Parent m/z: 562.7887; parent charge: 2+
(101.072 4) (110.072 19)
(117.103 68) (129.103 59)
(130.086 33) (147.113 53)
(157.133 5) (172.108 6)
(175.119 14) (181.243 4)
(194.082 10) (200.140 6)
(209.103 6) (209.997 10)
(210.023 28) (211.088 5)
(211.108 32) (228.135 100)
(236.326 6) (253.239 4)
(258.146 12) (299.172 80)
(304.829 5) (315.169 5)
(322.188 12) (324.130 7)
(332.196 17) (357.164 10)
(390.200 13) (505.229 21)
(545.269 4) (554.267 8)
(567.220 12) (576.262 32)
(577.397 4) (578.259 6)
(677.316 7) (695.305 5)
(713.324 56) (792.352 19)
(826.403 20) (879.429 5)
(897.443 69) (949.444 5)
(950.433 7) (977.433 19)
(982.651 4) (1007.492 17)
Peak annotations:
147.113	y1+
390.200	y3+
505.229	y4+
576.262	y5+
713.324	y6+
357.164	y6++
826.403	y7+
897.443	y8+
228.135	b2+
299.172	b3+
129.103	y1-H2O+
130.086	y1-NH3+
258.146	y2-H2O+
695.305	y6-H2O+
879.429	y8-H2O+
1007.492	y9-H2O+
211.108	b2-NH3+
200.140	a2+
554.267	p-NH3++
209.103	internal HA
322.188	internal AIH
324.130	internal HAD
101.072	Q immonium
110.072	H immonium
Proposed peptide: VQAIHADNEK (99%)
Modified residues: none | Chemical formula: C47H77N15O17 | Calculated monoisotopic mass: 1123.5622 Da | Matched intensity: 71% | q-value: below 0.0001 | Observed mass: 1123.563 Da | Residues the ladder does not order: V1-Q2, N8-E9

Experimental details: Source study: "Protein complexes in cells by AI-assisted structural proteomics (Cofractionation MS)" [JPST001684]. Species of origin: Bacillus subtilis subsp. subtilis str. 168. Proteins were cut into peptides with trypsin. Analysis was carried out on Q Exactive.